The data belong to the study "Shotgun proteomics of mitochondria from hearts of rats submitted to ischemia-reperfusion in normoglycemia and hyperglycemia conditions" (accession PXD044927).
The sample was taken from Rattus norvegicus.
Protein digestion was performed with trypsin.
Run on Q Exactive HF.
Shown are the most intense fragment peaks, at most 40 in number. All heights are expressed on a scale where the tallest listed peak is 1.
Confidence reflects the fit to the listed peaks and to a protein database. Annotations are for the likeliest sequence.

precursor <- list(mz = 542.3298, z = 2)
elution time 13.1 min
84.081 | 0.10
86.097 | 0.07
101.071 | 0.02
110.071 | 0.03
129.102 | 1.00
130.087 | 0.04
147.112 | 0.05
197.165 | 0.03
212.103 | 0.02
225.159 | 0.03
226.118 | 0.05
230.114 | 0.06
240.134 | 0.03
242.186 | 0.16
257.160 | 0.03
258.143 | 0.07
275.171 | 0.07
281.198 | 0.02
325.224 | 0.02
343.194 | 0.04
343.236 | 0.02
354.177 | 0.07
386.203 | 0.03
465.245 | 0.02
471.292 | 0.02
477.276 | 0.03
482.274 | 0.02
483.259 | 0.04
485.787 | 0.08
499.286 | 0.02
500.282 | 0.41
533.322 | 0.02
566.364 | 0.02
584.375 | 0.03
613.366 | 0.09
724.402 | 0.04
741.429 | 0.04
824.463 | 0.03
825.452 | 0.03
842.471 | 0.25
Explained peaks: 84.081: immonium K-NH3, 86.097: immonium L/I, 101.071: immonium Q, 129.102: y1-H2O, 130.087: y1-NH3, 147.112: y1, 212.103: int TQ-H2O, 225.159: b2-NH3, 226.118: int PQ, 230.114: int TQ, 242.186: b2, 257.160: y2-H2O, 258.143: y2-NH3, 275.171: y2, 325.224: b3-H2O, 343.194: int TQL, 343.236: b3, 354.177: int PQQ, 386.203: y3-NH3, 471.292: b4, 477.276: y8-NH3++, 482.274: y4-H2O, 483.259: y4-NH3, 485.787: y8++, 500.282: y4, 533.322: p-H2O++, 566.364: b5-H2O, 584.375: b5, 613.366: y5, 724.402: y6-NH3, 741.429: y6, 824.463: y7-H2O, 825.452: y7-NH3, 842.471: y7
Putative peptide: LKTQLPQQK
Chance of being right: 0.99
Formula: C48H86N14O14; Explained intensity: 96%; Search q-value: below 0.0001; Taxon: Rattus norvegicus; Order not shown by the fragments: P6-Q7